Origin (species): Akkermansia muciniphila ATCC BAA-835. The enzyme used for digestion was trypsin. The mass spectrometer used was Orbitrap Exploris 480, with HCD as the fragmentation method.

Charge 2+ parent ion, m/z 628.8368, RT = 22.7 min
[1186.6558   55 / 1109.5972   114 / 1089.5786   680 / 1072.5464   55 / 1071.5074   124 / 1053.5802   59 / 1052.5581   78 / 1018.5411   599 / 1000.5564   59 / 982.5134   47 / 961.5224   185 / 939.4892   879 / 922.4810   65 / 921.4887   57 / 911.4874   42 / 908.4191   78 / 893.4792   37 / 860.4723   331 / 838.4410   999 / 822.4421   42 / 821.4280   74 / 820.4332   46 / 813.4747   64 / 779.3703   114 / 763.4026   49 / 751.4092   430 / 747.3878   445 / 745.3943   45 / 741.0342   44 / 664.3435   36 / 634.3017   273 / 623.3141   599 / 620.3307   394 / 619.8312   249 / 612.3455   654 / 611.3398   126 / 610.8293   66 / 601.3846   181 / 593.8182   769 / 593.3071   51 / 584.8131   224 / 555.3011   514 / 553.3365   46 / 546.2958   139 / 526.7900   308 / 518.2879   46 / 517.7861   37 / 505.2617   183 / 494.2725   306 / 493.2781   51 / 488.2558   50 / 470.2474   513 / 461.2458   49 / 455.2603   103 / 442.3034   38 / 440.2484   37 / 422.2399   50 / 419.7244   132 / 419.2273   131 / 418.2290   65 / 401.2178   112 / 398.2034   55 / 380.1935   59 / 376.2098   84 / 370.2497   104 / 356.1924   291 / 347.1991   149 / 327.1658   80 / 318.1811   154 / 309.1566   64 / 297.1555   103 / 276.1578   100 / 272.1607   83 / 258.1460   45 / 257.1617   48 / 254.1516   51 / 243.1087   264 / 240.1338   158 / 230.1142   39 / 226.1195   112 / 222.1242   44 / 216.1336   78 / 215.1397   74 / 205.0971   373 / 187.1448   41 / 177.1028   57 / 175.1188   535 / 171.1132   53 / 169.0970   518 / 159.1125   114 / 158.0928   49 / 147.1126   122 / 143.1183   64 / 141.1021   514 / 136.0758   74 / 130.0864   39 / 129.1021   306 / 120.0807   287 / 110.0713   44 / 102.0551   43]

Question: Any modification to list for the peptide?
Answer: No, there is none to report.

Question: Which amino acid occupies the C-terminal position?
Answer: R = arginine.

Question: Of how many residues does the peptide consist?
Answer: It contains 11 residues.

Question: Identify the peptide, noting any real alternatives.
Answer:
1. FGLTSKEFATR | 0.99

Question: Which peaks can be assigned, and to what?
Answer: 838.4410 y7, 939.4892 y8, 623.3141 y5, 175.1188 y1, 555.3011 y10^2, 470.2474 y8^2, 751.4092 y6, 205.0971 b2, 526.7900 y9^2, 494.2725 y4, 120.0807 imm. F, 619.8312 precursor-H2O^2, 240.1338 internal KE-H2O, 318.1811 b3, 546.2958 y10-H2O^2, 419.7244 y7^2, 419.2273 b4, 1109.5972 y10, 401.2178 b4-H2O, 376.2098 y6^2, 272.1607 internal GLT, 216.1336 internal SK, 215.1397 internal LT, 143.1183 internal GL-CO, 177.1028 a2, 171.1132 internal GL, 254.1516 internal GLT-H2O, 763.4026 b7, 158.0928 y1-NH3, 461.2458 y8-H2O^2, 518.2879 y9-H2O^2 13C, 820.4332 y7-H2O, 745.3943 b7-H2O, 258.1460 internal KE, 102.0551 imm. E, 187.1448 internal LT-CO, 517.7861 y9-H2O^2

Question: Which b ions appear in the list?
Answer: b2, b3, b4 and b7.

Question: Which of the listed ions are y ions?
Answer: y1, y4, y5, y6, y7, y8, y9 and y10.

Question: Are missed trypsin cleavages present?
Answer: n = 1; after K6.

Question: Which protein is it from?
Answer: Aminotransferase (Amuc_1771, B2UMN3), residues 332 to 342.